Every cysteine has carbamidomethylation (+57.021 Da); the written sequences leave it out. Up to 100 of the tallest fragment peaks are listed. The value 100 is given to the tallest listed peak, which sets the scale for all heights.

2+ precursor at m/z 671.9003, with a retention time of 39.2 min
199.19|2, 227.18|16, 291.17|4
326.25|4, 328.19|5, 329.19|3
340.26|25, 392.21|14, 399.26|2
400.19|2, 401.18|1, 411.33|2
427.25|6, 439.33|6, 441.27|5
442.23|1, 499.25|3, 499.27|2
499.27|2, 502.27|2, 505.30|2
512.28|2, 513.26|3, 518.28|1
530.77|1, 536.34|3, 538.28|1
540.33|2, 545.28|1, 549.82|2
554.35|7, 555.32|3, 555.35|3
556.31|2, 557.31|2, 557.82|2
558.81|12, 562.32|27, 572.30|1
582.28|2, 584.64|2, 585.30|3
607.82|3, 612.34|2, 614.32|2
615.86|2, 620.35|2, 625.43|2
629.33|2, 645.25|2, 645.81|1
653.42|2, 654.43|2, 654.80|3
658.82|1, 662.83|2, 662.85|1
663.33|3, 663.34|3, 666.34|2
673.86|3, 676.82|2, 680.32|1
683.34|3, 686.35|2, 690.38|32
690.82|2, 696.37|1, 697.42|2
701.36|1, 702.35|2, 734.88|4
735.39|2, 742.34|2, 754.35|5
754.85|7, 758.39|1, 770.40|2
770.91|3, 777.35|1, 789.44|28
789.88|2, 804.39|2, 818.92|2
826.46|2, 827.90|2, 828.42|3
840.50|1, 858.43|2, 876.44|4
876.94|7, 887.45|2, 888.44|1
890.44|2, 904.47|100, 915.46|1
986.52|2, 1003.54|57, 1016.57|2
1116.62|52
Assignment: LILVDVQGITGSK
Reliability: 50%
Other possibilities: LILVDVQGLTGSK (prob. 50%)
Neutral mass: 1341.786 Da
Peak annotations, assuming the first:
* 291.17 = y3
* 392.21 = y4
* 505.30 = y5
* 562.32 = y6
* 690.38 = y7
* 789.44 = y8
* 904.47 = y9
* 1003.54 = y10
* 502.27 = y10++
* 1116.62 = y11
* 558.81 = y11++
* 227.18 = b2
* 340.26 = b3
* 439.33 = b4
* 554.35 = b5
* 653.42 = b6
* 887.45 = y9-NH3
* 986.52 = y10-NH3
* 536.34 = b5-H2O
* 411.33 = a4
* 625.43 = a6
* 326.25 = int(ILV)
* 441.27 = int(ILVD)
* 442.23 = int(VDVQ)

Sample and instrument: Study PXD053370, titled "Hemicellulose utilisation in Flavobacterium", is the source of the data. Organism of origin: Flavobacterium sp. F52. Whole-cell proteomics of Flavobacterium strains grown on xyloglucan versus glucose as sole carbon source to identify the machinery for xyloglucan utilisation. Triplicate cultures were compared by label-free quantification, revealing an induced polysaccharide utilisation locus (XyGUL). Sample conditions: material: whole cells; medium: minimal A medium with glucose. Proteins were proteolysed with trypsin. Measurements were performed with Orbitrap Fusion as the instrument.